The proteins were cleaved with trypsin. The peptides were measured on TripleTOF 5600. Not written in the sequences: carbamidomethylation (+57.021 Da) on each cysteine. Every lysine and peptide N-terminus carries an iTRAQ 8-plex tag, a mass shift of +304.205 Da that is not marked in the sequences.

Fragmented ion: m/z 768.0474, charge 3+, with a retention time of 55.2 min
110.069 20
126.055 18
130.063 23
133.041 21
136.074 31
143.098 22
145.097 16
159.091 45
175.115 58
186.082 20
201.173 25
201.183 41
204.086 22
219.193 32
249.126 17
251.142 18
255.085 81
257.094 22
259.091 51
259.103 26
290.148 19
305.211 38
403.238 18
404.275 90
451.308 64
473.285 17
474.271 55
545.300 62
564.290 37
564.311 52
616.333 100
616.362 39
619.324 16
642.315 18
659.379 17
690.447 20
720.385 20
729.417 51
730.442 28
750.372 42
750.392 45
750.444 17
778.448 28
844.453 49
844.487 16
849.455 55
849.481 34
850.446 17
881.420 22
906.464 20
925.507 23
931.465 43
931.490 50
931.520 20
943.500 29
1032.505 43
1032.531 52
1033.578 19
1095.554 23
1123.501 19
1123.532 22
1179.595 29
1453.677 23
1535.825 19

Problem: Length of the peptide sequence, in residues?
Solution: Residues: 18.

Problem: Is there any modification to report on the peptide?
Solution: No, nothing to report.

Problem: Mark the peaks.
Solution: 290.148 (y2 +DR), 403.238 (y3 +I), 474.271 (y4 +A), 545.300 (y5 +A), 616.333 (y6 +A), 729.417 (y7 +I), 844.453 (y8 +D), 931.490 (y9 +S), 1032.531 (y10 +T), 1179.595 (y11 +F), 1453.677 (y14 +GGC), 404.275 (b1 +V), 564.311 (b2 +C), 750.392 (b3 +W), 849.455 (b4 +V), 906.464 (b5 +G), 1123.532 (b7 +GC), 159.091 (imm W), 305.211 (cleaved tag)

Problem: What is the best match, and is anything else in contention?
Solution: VCWVGGCFTSDIAAAIDR
Estimated confidence: 99%